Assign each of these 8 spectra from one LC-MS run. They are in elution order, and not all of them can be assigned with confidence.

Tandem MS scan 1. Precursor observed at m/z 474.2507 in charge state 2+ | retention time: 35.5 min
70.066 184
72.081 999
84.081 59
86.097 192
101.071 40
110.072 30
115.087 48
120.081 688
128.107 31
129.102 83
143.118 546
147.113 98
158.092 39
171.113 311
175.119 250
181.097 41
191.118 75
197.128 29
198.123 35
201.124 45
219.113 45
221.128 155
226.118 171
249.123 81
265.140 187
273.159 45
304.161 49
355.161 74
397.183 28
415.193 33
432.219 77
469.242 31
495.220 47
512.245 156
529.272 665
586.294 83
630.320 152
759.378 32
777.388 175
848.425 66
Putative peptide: VAFTPQER
Certainty: high
Lower-ranked matches: none found
Labelled peaks:
- y1, 175.12
- y2, 304.16
- y3, 432.22
- y4, 529.27
- y4^2, 265.14
- y5, 630.32
- y6, 777.39
- y7, 848.43
- b2, 171.11
- y1-NH3, 158.09
- y3-NH3, 415.19
- y4-NH3, 512.25
- y6-H2O, 759.38
- a2, 143.12
- internal AF-CO, 191.12
- internal PQ-CO, 198.12
- internal AF, 219.11
- internal FT-CO, 221.13
- internal PQ, 226.12
- internal FT, 249.12
- internal PQE, 355.16
- imm(P), 70.07
- imm(V), 72.08
- imm(Q), 101.07
- imm(F), 120.08

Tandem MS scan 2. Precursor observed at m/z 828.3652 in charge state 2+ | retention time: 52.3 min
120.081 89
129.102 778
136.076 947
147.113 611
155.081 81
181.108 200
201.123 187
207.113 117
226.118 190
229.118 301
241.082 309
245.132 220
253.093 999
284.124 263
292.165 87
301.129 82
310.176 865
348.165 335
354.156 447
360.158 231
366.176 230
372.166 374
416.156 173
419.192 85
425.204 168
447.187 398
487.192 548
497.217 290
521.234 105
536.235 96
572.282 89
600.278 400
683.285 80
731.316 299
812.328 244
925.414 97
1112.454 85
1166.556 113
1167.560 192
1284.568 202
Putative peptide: AYHDLMIEEEDYK
Certainty: high
Lower-ranked matches: none found
Labelled peaks:
- y1, 147.11
- y2, 310.18
- y3, 425.20
- y5, 683.29
- y6, 812.33
- y7, 925.41
- y10, 1284.57
- b3, 372.17
- b4, 487.19
- b5, 600.28
- b6, 731.32
- y1-H2O, 129.10
- y2-H2O, 292.17
- y4-H2O, 536.24
- b3-H2O, 354.16
- a2, 207.11
- a5, 572.28
- internal DL-CO, 201.12
- internal DL, 229.12
- internal LM, 245.13
- internal HD, 253.09
- internal YH, 301.13
- internal DLM, 360.16
- internal HDL, 366.18
- internal YHD, 416.16
- internal HDLM, 497.22
- imm(Y), 136.08

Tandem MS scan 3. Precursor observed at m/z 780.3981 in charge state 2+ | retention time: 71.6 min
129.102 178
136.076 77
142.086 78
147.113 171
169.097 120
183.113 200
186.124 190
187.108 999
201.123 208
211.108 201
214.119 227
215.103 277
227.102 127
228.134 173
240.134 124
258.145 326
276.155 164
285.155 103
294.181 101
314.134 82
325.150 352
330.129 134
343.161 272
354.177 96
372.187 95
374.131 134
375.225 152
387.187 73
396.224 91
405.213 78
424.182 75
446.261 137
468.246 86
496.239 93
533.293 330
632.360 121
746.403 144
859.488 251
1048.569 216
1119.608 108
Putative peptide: DVDSNGILNVSAVEK
Certainty: high
Lower-ranked matches: none found
Labelled peaks:
- y1, 147.11
- y2, 276.16
- y3, 375.23
- y4, 446.26
- y5, 533.29
- y6, 632.36
- y7, 746.40
- y8, 859.49
- b2, 215.10
- b3, 330.13
- y1-H2O, 129.10
- y2-H2O, 258.15
- a2, 187.11
- internal NV-CO, 186.12
- internal NV, 214.12
- internal LN, 228.13
- internal NGI, 285.16
- internal SNGI, 372.19
- internal DSNG, 374.13
- internal SAVE, 387.19

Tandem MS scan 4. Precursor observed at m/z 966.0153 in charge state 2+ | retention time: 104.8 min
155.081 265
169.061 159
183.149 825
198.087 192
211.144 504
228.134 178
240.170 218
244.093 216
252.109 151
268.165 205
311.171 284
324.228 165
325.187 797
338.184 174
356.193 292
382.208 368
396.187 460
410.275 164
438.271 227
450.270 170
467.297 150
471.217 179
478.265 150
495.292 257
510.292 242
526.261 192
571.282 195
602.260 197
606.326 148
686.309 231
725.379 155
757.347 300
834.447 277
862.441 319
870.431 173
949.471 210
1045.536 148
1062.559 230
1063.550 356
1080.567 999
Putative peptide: EGGLGPINIPLLADTNHSL
Certainty: fairly high
Lower-ranked matches: none found
Labelled peaks:
- y3, 356.19
- y5, 571.28
- y6, 686.31
- y7, 757.35
- y8, 870.43
- y10, 1080.57
- b3, 244.09
- y3-H2O, 338.18
- y10-H2O, 1062.56
- y10-NH3, 1063.55
- b2-H2O, 169.06
- b5-H2O, 396.19
- b7-H2O, 606.33
- internal GGL, 228.13
- internal LGP, 268.17
- internal IPL, 324.23
- internal PIN, 325.19
- internal GPIN, 382.21
- internal PINI, 438.27
- internal PLLAD, 510.29

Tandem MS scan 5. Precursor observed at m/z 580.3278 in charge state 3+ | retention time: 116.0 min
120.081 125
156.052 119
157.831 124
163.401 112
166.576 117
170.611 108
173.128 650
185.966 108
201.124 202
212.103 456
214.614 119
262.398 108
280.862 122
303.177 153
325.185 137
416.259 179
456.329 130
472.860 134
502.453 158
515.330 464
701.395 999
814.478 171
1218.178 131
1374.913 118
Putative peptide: TVAPNLSELIGEVIGAR
Certainty: fairly high
Lower-ranked matches: none found
Labelled peaks:
- y3, 303.18
- y4, 416.26
- y5, 515.33
- y7, 701.40
- y8, 814.48
- b2, 201.12
- a2, 173.13
- internal PN, 212.10
- internal PNL, 325.19

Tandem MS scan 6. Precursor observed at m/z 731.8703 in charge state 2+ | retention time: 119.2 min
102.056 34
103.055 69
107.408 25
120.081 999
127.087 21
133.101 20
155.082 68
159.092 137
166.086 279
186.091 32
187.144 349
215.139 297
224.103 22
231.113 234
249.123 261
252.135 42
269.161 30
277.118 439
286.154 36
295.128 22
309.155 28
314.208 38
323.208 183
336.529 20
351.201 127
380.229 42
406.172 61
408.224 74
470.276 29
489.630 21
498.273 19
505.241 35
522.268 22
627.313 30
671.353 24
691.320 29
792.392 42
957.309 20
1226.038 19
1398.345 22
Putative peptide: TIVWNGPPGVFEF
Certainty: medium
Lower-ranked matches: none found
Labelled peaks:
- y1, 166.09
- y2, 295.13
- y7, 792.39
- b2, 215.14
- b3, 314.21
- b6, 671.35
- y2-H2O, 277.12
- a2, 187.14
- internal GP-CO, 127.09
- internal GP, 155.08
- internal GPP, 252.14
- internal VW, 286.15
- internal GPPG, 309.16
- internal PPGV, 351.20
- internal PPGVF, 498.27
- internal PPGVFE, 627.31
- imm(E), 102.06
- imm(F), 120.08
- imm(W), 159.09

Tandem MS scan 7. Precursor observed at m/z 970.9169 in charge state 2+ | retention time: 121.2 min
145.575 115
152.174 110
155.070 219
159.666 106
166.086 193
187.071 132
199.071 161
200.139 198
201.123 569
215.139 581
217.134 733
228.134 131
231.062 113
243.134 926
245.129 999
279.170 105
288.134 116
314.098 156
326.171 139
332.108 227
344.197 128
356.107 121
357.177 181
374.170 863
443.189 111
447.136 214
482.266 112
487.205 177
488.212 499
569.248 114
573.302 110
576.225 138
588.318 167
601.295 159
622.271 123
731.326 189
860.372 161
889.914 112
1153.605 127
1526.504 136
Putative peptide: IEEDPFENLEDTDDLF
Certainty: fairly high
Lower-ranked matches: none found
Labelled peaks:
- y1, 166.09
- y2, 279.17
- b2, 243.13
- b4, 487.21
- b6, 731.33
- b7, 860.37
- a2, 215.14
- internal DTD-H2O, 314.10
- internal DTD, 332.11
- internal ENL, 357.18
- internal PFE, 374.17
- internal DTDD, 447.14
- internal PFEN, 488.21
- internal PFENL, 601.30

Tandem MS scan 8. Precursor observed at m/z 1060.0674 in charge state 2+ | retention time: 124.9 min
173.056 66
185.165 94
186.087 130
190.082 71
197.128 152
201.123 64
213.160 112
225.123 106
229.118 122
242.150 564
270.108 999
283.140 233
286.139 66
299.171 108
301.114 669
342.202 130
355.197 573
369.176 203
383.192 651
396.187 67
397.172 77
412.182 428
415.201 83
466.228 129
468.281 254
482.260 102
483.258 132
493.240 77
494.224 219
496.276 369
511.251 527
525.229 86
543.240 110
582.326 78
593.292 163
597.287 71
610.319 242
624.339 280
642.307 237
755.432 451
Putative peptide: DGQLVEIPANEVVPGDILQL
Certainty: low
Lower-ranked matches: none found
Labelled peaks:
- y7, 755.43
- b2, 173.06
- b3, 301.11
- b6, 642.31
- y2-H2O, 242.15
- b4-H2O, 396.19
- b4-NH3, 397.17

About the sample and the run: Species: Saccharomyces cerevisiae. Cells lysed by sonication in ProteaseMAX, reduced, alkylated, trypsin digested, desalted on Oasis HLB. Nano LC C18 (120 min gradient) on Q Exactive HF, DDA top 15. Recorded for this sample: medium: YPD. Cleaved with trypsin. The measurements were made on Q Exactive HF.